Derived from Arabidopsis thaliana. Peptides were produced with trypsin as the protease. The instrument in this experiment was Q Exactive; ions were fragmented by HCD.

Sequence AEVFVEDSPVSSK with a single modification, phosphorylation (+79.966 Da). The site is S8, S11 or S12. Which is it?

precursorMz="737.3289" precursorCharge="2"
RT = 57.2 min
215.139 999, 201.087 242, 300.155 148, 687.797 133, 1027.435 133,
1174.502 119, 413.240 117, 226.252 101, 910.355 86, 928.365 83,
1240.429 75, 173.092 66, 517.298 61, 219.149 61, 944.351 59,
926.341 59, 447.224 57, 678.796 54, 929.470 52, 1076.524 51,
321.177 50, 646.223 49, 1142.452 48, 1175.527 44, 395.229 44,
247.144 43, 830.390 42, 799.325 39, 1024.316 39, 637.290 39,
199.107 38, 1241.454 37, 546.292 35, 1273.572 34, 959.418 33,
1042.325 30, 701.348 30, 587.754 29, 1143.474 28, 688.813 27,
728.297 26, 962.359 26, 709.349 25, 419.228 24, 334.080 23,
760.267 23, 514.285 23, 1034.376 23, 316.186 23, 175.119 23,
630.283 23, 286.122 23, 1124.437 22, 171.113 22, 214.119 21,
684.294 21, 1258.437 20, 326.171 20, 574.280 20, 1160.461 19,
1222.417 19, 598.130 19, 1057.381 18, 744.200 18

The ions y3 at 321.177 and y5 at 517.298 fit S8 and not S11. Localization to S8 is in line with y3 at 321.177 and y5 at 517.298; localization to S12 is not. The peptide is AEVFVEDS[Phospho]PVSSK, with the modification on S8.

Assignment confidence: confident
Labelled peaks:
321.177 → y3
517.298 → y5
684.294 → y6
799.325 → y7
928.365 → y8
1027.435 → y9
1174.502 → y10
587.754 → y10 2+
1273.572 → y11
637.290 → y11 2+
201.087 → b2
300.155 → b3
447.224 → b4
546.292 → b5
701.348 → y7-H3PO4
830.390 → y8-H3PO4
910.355 → y8-H2O
1076.524 → y10-H3PO4
173.092 → a2
419.228 → a4